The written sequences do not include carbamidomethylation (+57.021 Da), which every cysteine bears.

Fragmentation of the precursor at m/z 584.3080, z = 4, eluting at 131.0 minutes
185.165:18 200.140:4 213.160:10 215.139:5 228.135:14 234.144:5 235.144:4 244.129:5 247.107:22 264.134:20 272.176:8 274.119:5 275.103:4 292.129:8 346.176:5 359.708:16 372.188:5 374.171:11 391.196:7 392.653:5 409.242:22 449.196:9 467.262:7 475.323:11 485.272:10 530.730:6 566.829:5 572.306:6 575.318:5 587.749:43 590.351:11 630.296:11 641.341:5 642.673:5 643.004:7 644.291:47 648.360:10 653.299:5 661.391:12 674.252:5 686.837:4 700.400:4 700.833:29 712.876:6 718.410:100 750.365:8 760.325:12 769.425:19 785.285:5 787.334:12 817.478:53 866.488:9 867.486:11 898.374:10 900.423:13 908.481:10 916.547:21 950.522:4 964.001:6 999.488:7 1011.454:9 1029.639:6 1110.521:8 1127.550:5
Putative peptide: QYVQSGDYHNILVVGADKLSK
Confidence in the match: confident, 99%
Alternatives: nothing close
Modifications: none
Monoisotopic mass: 2333.2016 Da
Precursor error: +0.6 ppm
Explained intensity: 68%
Bonds covered: 11 of 20
Protein match: Beta-ketoacyl-[acyl-carrier-protein] synthase III (fabH, P68795)
Residues: 124-144
Residues the ladder does not order: Q1-Y2, S5-I11, K18-L19, S20-K21
Identified fragments: 185.165 [int LV-CO], 200.140 [int VQ-CO], 213.160 [int LV], 228.135 [int VQ], 234.144 [y_2], 244.129 [int DK], 264.134 [a_2], 274.119 [b_2-H2O], 275.103 [b_2-NH3], 292.129 [b_2], 359.708 [y_7++], 372.188 [int VQSG], 374.171 [b_3-NH3], 391.196 [b_3], 409.242 [y_8++], 475.323 [y_4], 530.730 [b_9-H2O++], 587.749 [b_10-H2O++], 590.351 [y_5], 644.291 [b_11-H2O++], 653.299 [b_11++], 661.391 [y_6], 700.400 [y_7-H2O], 700.833 [b_12-H2O++], 718.410 [y_7], 750.365 [b_13-H2O++], 760.325 [b_7-H2O], 817.478 [y_8], 908.481 [y_17++], 916.547 [y_9], 964.001 [y_18-NH3++], 1029.639 [y_10]

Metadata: Origin (species): Staphylococcus aureus. Sample details: material: cytoplasmic proteins; method: label-free nanoLC-MS/MS. The protein sample was treated with trypsin for digestion.